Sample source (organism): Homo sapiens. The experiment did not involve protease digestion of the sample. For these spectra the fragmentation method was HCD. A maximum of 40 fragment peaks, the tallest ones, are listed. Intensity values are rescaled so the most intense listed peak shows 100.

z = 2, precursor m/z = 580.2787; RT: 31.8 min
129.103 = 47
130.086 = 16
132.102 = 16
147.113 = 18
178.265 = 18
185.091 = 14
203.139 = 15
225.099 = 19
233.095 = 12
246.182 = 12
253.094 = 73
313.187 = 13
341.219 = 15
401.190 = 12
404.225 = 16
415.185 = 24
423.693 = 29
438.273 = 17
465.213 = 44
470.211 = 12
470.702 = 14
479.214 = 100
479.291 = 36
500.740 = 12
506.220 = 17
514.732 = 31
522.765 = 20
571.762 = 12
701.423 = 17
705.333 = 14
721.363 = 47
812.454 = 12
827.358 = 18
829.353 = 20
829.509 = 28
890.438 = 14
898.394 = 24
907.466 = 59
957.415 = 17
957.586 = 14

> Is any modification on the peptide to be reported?
No, none.

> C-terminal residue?
Leucine or isoleucine [L/I].

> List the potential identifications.
DHYREQQAL
Confidence: secure, 99%

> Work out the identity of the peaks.
- b7²⁺, 479.214
- b2, 253.094
- y7, 907.466
- b8²⁺, 514.732
- b6²⁺, 415.185
- b6, 829.353
- y8²⁺, 522.765
- a2, 225.099
- b7, 957.415
- b8-NH3²⁺, 506.220
- y1, 132.102
- y2, 203.139
- b7-NH3²⁺, 470.702
- y7-NH3, 890.438
- y3-H2O, 313.187
- b7-H2O²⁺, 470.211
- prec-NH3²⁺, 571.762